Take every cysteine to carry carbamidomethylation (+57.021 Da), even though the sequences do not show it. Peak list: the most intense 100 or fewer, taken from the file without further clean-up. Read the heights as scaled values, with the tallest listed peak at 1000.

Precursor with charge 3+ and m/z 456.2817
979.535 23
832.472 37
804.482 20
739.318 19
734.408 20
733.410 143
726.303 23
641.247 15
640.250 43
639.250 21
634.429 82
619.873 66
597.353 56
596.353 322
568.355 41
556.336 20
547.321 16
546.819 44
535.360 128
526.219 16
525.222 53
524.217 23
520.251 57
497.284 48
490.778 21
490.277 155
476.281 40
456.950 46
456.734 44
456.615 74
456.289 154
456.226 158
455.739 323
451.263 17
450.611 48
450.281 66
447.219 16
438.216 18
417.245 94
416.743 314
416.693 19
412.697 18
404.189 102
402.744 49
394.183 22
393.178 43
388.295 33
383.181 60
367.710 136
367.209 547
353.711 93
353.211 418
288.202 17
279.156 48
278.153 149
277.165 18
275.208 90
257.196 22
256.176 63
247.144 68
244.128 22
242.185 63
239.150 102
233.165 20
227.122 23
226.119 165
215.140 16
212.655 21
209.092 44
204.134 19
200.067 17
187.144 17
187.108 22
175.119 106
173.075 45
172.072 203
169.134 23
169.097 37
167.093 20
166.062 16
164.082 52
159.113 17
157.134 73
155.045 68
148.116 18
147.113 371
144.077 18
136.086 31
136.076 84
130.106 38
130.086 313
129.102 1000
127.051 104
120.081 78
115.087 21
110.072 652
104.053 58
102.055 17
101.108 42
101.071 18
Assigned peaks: 147.113 (y1), 275.208 (y2), 388.295 (y3), 535.360 (y4), 634.429 (y5), 556.336 (y10^2+), 256.176 (b2), 596.353 (b6), 733.410 (b7), 367.209 (b7^2+), 832.472 (b8), 416.743 (b8^2+), 490.277 (b9^2+), 546.819 (b10^2+), 129.102 (y1-H2O), 130.086 (y1-NH3), 257.196 (y2-H2O), 239.150 (b2-NH3), 568.355 (a6), 804.482 (a8), 450.281 (parent-H2O^3+), 159.113 (VS-CO internal), 169.097 (VS-H2O internal), 187.108 (VS internal), 226.119 (VSG-H2O internal), 242.185 (LK internal), 244.128 (VSG internal), 247.144 (VF internal), 497.284 (HVFL internal), 101.108 (imm(K)), 110.072 (imm(H)), 120.081 (imm(F)), 130.106 (y1-H2O M+1), 148.116 (y1 M+1), 227.122 (VSG-H2O internal M+1), 367.710 (b7^2+ M+1), 417.245 (b8^2+ M+1), 450.611 (parent-H2O^3+ M+1), 490.778 (b9^2+ M+1), 547.321 (b10^2+ M+1), 597.353 (b6 M+1), 734.408 (b7 M+1)
Likeliest peptide: VRPVSGHVFLKK [99%]
Modifications: none; Elemental formula: C64H107N19O14; Monoisotopic mass: 1365.8245 Da; Intensity explained: 62%; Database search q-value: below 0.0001; Precursor neutral mass: 1365.823 Da; Order not fixed by the main ion series: V1-R2, P3-G6

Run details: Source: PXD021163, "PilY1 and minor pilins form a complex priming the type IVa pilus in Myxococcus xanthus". The sample comes from Myxococcus xanthus DK 1622. The study asks how PilY1 and four minor pilins contribute to type IVa pilus extension in Myxococcus xanthus. Label-free proteomics was used on whole-cell extracts of cells grown on CTT agar and on pull-downs of tagged PilY1.3 or PilW3 against tagged GFP controls, to find interaction partners within the pilus machine. Experimental condition: strain: DK1622 derivative. For digestion, trypsin was used. The mass spectrometer used for acquisition was Q Exactive.